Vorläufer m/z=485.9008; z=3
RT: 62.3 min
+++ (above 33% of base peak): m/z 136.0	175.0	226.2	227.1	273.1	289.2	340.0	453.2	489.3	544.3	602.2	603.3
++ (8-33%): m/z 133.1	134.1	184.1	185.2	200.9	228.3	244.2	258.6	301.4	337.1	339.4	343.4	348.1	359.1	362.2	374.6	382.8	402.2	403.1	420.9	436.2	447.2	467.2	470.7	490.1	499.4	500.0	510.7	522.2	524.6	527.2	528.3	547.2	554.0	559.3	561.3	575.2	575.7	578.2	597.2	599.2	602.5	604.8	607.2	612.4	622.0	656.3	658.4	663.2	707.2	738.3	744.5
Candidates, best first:
  DQKDGYM[+15.9949]LSLNR (0.99)
Modified residues: oxidation on M7; Mass error: -1.2 ppm; Intensity explained: 25%; Bond coverage: 7 of 11; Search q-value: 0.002
Interpreted peaks: 175.0 -> y1+ | 289.2 -> y2+ | 402.2 -> y3+ | 489.3 -> y4+ | 602.2 -> y5+ | 544.3 -> b5+ | 707.2 -> b6+ | 244.2 -> b2+ or b4++ | 136.0 -> imm. Y | 490.1 -> y4+ 13C

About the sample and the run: Taxon: Mus musculus. Proteolysis: trypsin. MS2 resolution: low (0.5 m/z tolerance).